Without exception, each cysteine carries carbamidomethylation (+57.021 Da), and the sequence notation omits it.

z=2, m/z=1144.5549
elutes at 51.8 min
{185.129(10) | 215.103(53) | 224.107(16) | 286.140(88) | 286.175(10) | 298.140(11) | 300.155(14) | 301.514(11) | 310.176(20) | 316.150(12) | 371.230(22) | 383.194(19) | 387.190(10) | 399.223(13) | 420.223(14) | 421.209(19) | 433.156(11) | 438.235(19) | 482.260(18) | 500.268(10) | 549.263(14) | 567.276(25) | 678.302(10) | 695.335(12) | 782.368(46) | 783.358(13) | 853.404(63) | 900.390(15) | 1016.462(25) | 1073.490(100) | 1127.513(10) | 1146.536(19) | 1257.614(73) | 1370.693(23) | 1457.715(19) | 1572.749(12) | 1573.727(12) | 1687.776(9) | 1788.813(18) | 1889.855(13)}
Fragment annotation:
185.129,AL internal
215.103,b2+
286.140,b3+
286.175,ALT internal
298.140,DSI-H2O internal
300.155,DAL internal
310.176,y2+
316.150,DSI internal
371.230,a4+
399.223,b4+
420.223,y3-H2O+
421.209,y3-NH3+
433.156,TTDD internal
438.235,y3+
482.260,b5-H2O+
500.268,b5+
549.263,y4-H2O+
567.276,y4+
678.302,y5-NH3+
695.335,y5+
782.368,y6+
853.404,y7+
900.390,b9-H2O+
1016.462,y8+
1073.490,y9+
1127.513,y10-NH3+
1257.614,y11+
1370.693,y12+
1457.715,y13+
1572.749,y14+
1687.776,y15+
1788.813,y16+
1889.855,y17+
Call: VDALTTDDSILAGYASQEQYK, probability 99%
Calculated mass: 2287.0856 Da | Matched intensity: 89%

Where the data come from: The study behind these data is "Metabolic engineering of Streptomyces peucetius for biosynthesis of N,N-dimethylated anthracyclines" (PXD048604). The sample originates from Streptomyces peucetius subsp. caesius. Proteins were cut into peptides with trypsin. Note that the data were acquired on Q Exactive HF with HCD fragmentation.